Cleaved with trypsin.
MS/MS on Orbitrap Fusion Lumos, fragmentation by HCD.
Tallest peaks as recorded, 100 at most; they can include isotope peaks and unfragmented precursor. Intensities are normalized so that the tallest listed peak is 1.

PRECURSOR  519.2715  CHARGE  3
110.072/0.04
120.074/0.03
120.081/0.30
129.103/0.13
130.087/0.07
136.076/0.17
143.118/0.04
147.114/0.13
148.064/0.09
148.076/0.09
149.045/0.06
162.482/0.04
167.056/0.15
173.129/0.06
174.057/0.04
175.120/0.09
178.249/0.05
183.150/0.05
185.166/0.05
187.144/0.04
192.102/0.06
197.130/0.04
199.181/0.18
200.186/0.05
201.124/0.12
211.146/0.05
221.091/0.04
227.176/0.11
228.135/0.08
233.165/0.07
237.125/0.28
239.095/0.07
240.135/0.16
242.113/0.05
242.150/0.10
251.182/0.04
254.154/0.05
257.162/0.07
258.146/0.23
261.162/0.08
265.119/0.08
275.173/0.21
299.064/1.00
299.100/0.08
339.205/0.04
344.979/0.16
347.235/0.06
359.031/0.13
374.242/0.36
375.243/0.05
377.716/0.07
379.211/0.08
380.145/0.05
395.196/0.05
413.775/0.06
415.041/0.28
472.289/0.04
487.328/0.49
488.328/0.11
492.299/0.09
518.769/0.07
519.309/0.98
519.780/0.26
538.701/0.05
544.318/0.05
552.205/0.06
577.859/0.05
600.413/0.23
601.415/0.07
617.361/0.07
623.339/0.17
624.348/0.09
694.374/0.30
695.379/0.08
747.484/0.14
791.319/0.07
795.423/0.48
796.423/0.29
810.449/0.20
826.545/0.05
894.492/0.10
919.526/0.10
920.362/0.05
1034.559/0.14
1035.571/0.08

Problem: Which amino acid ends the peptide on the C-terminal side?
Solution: Lysine (K).

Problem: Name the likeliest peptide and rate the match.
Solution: GTVTYDGDFLIVQK
Confidence: near certain

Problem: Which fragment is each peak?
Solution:
487.328: y4
374.242: y3
120.081: Imm-F
600.413: y5
258.146: b3
275.173: y2
136.076: Imm-Y
240.135: b3-H2O
1034.559: y9
747.484: y6
129.103: y1-H2O
147.114: y1
488.328: y4 isotope
919.526: y8
1035.571: y9 isotope
791.319: b8-H2O
130.087: y1-NH3
601.415: y5 isotope
257.162: y2-H2O
375.243: y3 isotope
380.145: int TYD

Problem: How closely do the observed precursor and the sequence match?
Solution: The theoretical value, m/z 519.2716, yields a relative error of -0.2 ppm.